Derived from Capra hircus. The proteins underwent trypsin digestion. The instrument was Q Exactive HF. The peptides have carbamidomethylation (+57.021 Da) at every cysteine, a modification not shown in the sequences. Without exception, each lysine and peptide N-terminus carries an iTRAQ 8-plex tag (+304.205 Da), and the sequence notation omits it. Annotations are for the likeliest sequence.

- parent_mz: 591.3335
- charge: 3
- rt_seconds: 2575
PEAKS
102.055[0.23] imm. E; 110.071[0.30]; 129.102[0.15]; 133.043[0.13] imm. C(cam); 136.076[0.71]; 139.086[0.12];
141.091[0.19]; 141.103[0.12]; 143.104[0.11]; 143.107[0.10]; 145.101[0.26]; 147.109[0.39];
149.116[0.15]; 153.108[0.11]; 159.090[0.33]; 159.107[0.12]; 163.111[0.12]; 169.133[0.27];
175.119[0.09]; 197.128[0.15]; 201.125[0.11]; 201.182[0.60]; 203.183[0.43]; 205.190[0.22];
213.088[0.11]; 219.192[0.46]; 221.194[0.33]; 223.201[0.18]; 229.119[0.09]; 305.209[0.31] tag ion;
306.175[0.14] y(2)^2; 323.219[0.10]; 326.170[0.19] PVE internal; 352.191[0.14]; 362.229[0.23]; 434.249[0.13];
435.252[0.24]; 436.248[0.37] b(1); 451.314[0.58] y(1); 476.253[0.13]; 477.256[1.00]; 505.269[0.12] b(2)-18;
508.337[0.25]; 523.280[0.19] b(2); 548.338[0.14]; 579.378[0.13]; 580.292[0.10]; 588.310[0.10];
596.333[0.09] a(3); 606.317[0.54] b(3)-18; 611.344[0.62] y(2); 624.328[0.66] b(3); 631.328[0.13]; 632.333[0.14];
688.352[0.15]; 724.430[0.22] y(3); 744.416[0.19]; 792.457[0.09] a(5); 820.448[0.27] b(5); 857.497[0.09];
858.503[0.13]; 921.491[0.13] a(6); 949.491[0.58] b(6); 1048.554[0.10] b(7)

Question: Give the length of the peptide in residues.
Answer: The peptide has 10 residues.

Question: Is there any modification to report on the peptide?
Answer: Nope.

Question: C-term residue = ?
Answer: The residue is lysine (K).

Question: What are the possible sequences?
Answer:
1. MSTPVEVLCK: 99%

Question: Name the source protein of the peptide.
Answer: Casein kinase I isoform alpha (CSNK1A1, A0A452EEA1), residues 269 to 278 (other genes whose proteins hold it: 1).